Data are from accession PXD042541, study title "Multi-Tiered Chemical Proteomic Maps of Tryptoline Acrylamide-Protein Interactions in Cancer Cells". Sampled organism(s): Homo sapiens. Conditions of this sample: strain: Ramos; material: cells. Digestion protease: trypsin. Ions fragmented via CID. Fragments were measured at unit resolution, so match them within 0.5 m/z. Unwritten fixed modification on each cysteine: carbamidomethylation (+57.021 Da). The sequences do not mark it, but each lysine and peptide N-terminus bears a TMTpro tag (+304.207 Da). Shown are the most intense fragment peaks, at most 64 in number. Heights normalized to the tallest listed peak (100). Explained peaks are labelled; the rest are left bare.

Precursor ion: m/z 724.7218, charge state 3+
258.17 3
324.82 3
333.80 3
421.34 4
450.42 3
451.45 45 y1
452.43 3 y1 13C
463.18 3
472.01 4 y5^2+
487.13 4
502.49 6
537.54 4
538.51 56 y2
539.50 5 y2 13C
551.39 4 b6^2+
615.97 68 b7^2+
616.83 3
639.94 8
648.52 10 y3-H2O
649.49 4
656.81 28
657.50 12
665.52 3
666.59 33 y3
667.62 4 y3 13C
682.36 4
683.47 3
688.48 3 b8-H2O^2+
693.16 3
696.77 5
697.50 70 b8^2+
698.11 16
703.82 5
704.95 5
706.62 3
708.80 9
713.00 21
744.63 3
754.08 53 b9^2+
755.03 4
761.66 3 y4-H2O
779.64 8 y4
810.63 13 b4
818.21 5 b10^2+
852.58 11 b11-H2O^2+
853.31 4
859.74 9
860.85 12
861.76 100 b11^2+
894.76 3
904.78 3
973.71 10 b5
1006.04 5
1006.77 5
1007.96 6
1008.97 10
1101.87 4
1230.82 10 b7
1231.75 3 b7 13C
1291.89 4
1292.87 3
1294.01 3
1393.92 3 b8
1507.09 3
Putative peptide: YNVEYQEYLQSK
Confidence in the match: 0.99
Mods: only the fixed ones; Calculated mass: 2171.1396 Da; Mass error: +1.8 ppm; Share of listed intensity explained: 68%; Backbone bonds with an ion: 8 of 11; Protein match: AMSH-like protease (STAMBPL1, Q96FJ0); Observed mass: 2171.144 Da; Stretches of unproven order: Y1-E4